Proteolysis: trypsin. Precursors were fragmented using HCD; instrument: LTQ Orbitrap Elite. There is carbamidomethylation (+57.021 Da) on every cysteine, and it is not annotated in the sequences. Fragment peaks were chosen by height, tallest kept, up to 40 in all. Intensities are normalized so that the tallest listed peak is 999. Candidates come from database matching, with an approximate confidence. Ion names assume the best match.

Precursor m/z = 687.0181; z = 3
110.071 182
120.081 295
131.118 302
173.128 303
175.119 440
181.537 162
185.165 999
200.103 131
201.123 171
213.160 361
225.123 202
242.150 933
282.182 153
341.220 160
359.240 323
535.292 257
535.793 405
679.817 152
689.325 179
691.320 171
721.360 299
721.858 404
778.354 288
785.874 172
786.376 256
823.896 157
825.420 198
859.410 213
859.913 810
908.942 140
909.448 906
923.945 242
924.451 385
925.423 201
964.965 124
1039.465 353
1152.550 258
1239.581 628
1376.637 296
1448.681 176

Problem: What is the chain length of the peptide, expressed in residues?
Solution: It contains 18 residues.

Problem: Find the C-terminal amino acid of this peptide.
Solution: R = arginine.

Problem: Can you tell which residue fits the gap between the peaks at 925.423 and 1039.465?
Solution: It works out to 114.042, which fits asparagine (N) (residue mass 114.043).

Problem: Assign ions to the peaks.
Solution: 175.12 y1 +R | 691.32 y5 | 778.35 y6 +S | 925.42 y7 +F | 1039.47 y8 +N | 1152.55 y9 +L | 1239.58 y10 +S | 1376.64 y11 +H | 823.90 y14^2 +AQA | 923.95 y16^2 +SI | 213.16 b2 +VL | 679.82 y11-H2O^2 | 282.18 b3-H2O | 185.17 a2 | 173.13 int(LS-CO) | 200.10 int(AQ) | 201.12 int(LS) | 110.07 H immonium | 120.08 F immonium | 924.45 y16^2 M+1

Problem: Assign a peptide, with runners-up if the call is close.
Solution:
1. VLSIAQAHSLNFSCEQVR, 99%